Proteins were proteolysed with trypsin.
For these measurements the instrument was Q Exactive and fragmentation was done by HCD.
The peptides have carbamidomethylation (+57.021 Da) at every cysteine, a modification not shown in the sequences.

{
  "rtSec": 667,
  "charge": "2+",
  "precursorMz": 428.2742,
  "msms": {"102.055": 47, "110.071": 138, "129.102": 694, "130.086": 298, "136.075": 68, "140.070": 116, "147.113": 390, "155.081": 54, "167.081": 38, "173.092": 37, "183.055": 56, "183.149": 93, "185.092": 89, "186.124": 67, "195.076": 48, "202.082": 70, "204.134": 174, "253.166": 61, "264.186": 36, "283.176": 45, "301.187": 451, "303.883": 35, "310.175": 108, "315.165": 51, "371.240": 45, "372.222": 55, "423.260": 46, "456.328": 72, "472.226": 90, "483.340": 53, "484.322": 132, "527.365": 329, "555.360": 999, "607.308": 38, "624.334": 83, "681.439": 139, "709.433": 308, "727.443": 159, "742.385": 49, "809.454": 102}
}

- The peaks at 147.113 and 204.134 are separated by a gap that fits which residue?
  Difference 57.021, in line with glycine (G) (residue mass 57.021).

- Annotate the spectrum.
  147.113 -> y1 | 204.134 -> y2 | 301.187 -> y3 | 372.222 -> y4 | 371.240 -> b3 | 484.322 -> b4 | 555.360 -> b5 | 709.433 -> b7 | 129.102 -> y1-H2O | 130.086 -> y1-NH3 | 186.124 -> y2-H2O | 283.176 -> y3-H2O | 253.166 -> b2-NH3 | 456.328 -> a4 | 527.365 -> a5 | 681.439 -> a7 | 155.081 -> internal PG

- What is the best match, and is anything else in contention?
  * IRTIAPGK | 99%

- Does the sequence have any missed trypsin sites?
  After R2; 1 in total.